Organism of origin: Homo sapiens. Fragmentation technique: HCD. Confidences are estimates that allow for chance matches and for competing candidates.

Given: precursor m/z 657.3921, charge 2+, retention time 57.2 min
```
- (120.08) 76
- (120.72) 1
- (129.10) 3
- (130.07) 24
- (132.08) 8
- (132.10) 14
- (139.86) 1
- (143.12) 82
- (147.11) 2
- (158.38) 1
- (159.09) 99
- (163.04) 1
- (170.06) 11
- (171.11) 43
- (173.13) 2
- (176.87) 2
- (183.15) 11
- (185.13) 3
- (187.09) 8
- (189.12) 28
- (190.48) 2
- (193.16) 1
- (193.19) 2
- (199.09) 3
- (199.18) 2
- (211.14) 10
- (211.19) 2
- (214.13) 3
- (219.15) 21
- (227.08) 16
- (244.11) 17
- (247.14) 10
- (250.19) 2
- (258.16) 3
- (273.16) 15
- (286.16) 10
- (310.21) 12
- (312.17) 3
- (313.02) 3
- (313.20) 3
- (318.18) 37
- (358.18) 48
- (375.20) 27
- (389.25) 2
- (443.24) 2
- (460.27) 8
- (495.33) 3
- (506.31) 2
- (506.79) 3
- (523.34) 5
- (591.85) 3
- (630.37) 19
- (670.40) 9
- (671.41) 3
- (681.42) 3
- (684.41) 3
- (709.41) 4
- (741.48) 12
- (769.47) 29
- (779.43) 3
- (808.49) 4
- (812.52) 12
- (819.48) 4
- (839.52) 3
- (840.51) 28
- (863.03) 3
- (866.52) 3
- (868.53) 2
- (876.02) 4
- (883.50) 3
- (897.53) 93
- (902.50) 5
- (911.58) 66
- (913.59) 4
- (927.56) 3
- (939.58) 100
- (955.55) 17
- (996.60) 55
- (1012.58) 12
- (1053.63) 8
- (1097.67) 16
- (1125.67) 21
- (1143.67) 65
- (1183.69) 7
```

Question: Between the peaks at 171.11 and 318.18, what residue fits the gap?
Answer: The two peaks differ by 147.07; this matches phenylalanine (F), residue mass 147.07.

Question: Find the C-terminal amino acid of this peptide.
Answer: L/I (leucine or isoleucine).

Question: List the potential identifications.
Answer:
* AVFVGRPIVWGL, probability 99%

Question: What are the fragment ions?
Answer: 132.10 is y1 | 189.12 is y2 | 375.20 is y3 | 684.41 is y6 | 897.53 is y8 | 996.60 is y9 | 1143.67 is y10 | 171.11 is b2 | 318.18 is b3 | 630.37 is b6 | 840.51 is b8 | 939.58 is b9 | 1125.67 is b10 | 591.85 is b11++ | 709.41 is b7-H2O | 143.12 is a2 | 812.52 is a8 | 911.58 is a9 | 1097.67 is a10 | 183.15 is internal-PI-CO | 211.14 is internal-PI | 214.13 is internal-GR | 219.15 is internal-VF-CO | 244.11 is internal-WG | 247.14 is internal-VF | 258.16 is internal-VW-CO | 286.16 is internal-VW | 310.21 is internal-PIV | 313.20 is internal-VGR | 460.27 is internal-FVGR | 120.08 is imm F | 159.09 is imm W

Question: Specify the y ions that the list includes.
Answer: y1, y2, y3, y6, y8, y9 and y10.

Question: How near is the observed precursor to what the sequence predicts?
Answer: +3.1 ppm, based on a calculated m/z of 657.3901.